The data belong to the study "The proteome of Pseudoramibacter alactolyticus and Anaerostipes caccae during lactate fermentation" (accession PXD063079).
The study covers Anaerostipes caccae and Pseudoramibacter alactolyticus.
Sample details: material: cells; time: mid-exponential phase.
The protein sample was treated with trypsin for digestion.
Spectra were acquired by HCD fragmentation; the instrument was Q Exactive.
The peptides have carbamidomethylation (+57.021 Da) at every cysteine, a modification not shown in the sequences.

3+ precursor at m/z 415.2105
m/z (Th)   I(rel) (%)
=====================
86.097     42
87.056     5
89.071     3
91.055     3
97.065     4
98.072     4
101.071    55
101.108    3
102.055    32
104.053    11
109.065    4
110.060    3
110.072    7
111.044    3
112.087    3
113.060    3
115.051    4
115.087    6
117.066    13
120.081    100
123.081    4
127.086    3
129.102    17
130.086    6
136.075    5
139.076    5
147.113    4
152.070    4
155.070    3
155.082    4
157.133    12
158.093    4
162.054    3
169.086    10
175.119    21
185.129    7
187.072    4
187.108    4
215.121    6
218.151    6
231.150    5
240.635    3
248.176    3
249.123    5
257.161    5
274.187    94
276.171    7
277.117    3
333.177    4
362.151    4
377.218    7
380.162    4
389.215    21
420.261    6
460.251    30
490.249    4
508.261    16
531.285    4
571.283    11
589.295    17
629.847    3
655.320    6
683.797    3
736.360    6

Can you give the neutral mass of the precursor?
1242.610 Da, calculated as (m/z − 1.00728) × 3.

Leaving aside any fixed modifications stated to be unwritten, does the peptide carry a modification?
No, none to report.

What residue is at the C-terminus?
Arginine, R.

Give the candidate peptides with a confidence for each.
KFTMFEADVR [firm]

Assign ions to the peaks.
101.108	a1
102.055	Imm-E
104.053	Imm-M
112.087	Imm-R-NH3
120.081	Imm-F
158.093	y1-NH3
175.119	y1
187.072	int AD
248.176	a2
249.123	int FT
257.161	y2-NH3
274.187	y2
276.171	b2
277.117	int FE
362.151	int FTM-H2O
377.218	b3
380.162	int FTM
389.215	y3
460.251	y4
490.249	b4-H2O
508.261	b4
571.283	y5-H2O
589.295	y5
736.360	y6

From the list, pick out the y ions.
y1, y2, y3, y4, y5 and y6.

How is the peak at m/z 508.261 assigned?
Peak at m/z 508.261, assigned b4: the first 4 residues (KFTM), charge 1+.

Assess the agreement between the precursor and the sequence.
Expected m/z 415.2095; deviation +2.4 ppm.